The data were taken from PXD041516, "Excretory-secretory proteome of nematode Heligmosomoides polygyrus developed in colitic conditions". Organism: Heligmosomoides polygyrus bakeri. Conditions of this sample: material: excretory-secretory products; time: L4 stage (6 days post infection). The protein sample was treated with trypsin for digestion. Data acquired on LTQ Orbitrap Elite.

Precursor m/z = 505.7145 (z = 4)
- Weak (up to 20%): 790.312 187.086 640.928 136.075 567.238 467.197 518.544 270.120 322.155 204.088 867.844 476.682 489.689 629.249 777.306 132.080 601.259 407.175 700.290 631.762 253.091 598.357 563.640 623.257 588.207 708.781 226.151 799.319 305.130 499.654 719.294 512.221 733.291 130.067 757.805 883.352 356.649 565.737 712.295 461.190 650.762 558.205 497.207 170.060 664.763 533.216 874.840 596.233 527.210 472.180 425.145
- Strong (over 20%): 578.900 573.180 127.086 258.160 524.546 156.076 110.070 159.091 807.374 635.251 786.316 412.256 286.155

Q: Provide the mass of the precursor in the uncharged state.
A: Subtract 1.00728 from the m/z and multiply the result by 4: 2018.829 Da.

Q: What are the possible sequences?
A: VWYGDHDHSGHQGHHNH
Probability correct: 99%

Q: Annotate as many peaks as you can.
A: 156.076 y1; 270.120 y2; 407.175 y3; 601.259 y5; 631.762 y11++; 700.290 y12++; 467.197 y12+++; 757.805 y13++; 786.316 y14++; 524.546 y14+++; 867.844 y15++; 578.900 y15+++; 640.928 y16+++; 286.155 b2; 253.091 y2-NH3; 527.210 y4-NH3; 712.295 y6-NH3; 356.649 y6-NH3++; 497.207 y9-NH3++; 565.737 y10-NH3++; 777.306 y14-H2O++; 258.160 a2; 425.145 internal-GDHD; 110.070 immonium H; 136.075 immonium Y; 159.091 immonium W